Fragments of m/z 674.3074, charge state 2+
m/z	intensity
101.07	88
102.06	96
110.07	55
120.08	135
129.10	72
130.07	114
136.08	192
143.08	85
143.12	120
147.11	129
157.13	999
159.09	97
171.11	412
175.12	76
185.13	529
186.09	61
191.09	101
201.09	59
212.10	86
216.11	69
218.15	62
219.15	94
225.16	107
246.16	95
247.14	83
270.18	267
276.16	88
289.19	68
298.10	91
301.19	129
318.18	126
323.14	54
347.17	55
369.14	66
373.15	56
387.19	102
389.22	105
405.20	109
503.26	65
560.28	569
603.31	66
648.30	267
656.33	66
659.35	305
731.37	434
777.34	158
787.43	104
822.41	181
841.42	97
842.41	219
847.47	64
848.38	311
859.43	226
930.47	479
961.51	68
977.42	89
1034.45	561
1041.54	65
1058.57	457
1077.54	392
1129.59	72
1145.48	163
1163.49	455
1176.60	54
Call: ALEGEAE(+57.02)WEEK
Confidence: 15%
Close rivals: ALEGEAEWE(+57.02)EK, probability 15%
Assigned peaks, taking the likeliest candidate: 147.11 = y1; 276.16 = y2; 405.20 = y3; 777.34 = y5; 848.38 = y6; 977.42 = y7; 1034.45 = y8; 1163.49 = y9; 185.13 = b2; 129.10 = y1-H2O; 387.19 = y3-H2O; 1145.48 = y9-H2O; 157.13 = a2; 102.06 = Imm-E; 159.09 = Imm-W

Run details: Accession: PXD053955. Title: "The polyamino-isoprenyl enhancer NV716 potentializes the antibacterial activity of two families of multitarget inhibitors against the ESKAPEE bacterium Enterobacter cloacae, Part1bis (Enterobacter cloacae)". The sample under study is from Enterobacter cloacae. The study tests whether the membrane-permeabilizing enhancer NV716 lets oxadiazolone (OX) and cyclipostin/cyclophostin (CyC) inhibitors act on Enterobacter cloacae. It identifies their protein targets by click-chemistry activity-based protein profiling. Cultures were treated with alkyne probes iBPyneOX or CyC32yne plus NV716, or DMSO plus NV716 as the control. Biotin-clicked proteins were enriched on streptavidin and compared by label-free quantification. Sample details: strain: ATCC 23355; material: cell lysate; extract: streptavidin enrichment of click-labelled proteins. For digestion, trypsin was used. The mass spectrometer used for acquisition was Q Exactive Plus. These are deconvoluted peaks, so an ion of higher charge, the precursor included, can appear at its 1+ m/z.